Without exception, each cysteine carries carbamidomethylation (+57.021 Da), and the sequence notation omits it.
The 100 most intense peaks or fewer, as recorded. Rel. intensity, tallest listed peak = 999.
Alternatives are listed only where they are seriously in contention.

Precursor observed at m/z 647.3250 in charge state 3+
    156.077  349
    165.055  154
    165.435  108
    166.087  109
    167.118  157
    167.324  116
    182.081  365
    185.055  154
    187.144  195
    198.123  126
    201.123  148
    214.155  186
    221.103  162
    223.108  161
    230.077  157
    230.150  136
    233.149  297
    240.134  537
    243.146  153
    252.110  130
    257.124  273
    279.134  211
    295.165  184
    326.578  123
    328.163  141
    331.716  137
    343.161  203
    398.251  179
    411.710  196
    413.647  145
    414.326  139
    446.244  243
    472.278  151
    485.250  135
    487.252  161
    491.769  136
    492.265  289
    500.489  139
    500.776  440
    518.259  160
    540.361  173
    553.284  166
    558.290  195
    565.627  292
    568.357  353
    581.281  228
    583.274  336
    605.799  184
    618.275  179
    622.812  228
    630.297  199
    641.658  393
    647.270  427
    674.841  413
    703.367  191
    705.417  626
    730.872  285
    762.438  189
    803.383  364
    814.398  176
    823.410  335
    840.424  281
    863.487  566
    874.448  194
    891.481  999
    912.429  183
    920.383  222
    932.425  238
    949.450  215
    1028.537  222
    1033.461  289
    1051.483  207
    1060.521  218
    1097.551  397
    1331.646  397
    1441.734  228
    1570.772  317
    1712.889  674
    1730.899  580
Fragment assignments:
m/z 182.081: y1
m/z 295.165: y2
m/z 912.429: y8
m/z 398.251: b3
m/z 568.357: b5
m/z 705.417: b6
m/z 762.438: b7
m/z 891.481: b8
m/z 446.244: b8++
m/z 1028.537: b9
m/z 558.290: b10++
m/z 622.812: b11++
m/z 1331.646: b12
m/z 823.410: b15++
m/z 874.448: b8-NH3
m/z 1097.551: b10-H2O
m/z 1441.734: b13-H2O
m/z 1570.772: b14-H2O
m/z 814.398: b15-H2O++
m/z 214.155: a2
m/z 540.361: a5
m/z 863.487: a8
Call: QIRGIHGEHSESKEGIY, probability 0.99
Modifications: none
Calculated mass: 1938.9548 Da
Bonds covered: 11 of 16
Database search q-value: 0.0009
Source protein: Probable arginine kinase ZC434.8 (ZC434.8, Q27535)
Species: Caenorhabditis elegans

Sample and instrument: The sample comes from Caenorhabditis elegans. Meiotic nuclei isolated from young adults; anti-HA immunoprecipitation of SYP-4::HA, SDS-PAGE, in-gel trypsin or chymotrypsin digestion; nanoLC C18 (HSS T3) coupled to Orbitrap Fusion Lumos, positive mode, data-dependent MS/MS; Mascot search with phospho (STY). Sample conditions: strain: syp-4::ha(ie29); gfp::cosa-1(meIs8); genotype: HA-tagged SYP-4, GFP-tagged COSA-1; material: meiotic nuclei from germline; time: young adult (48 hours after L1); medium: peptone-enriched nematode growth medium with E. coli OP50; treatment: bait: anti-HA antibody (SYP-4::HA); extract: anti-HA immunoprecipitation, in-gel digestion. The digest was prepared with chymotrypsin.